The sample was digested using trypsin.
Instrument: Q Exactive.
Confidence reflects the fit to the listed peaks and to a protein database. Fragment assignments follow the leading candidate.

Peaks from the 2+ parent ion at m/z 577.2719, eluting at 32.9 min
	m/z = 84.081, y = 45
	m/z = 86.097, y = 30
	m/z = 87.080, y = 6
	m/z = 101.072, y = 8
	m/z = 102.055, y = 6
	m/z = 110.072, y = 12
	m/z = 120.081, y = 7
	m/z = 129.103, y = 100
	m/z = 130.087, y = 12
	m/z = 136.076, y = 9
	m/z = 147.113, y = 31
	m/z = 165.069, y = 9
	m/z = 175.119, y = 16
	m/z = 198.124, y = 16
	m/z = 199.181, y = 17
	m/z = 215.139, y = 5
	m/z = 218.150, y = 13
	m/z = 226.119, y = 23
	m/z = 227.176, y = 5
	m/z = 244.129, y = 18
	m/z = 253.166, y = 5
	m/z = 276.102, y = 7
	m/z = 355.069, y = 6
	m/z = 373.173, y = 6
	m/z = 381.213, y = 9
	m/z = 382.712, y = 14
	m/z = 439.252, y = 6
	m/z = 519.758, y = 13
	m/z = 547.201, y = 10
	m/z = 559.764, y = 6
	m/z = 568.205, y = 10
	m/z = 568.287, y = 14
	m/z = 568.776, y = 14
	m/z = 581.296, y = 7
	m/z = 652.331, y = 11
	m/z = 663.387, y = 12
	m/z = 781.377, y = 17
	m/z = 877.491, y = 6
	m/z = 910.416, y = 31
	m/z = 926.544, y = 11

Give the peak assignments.
imm(K-17) 84.081, imm(E) 102.055, y1-18 129.103, y1-17 130.087, imm(Y) 136.076, y1 147.113, y2 218.150, b2-18 226.119, b2 244.129, b3 373.173, y3 381.213, y9^2 519.758, y5 581.296, y6 652.331, y7 781.377, y8 910.416

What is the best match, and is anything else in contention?
N(+0.98)KEEAAEYAK (firm)

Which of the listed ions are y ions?
y1, y2, y3, y5, y6, y7, y8 and y9.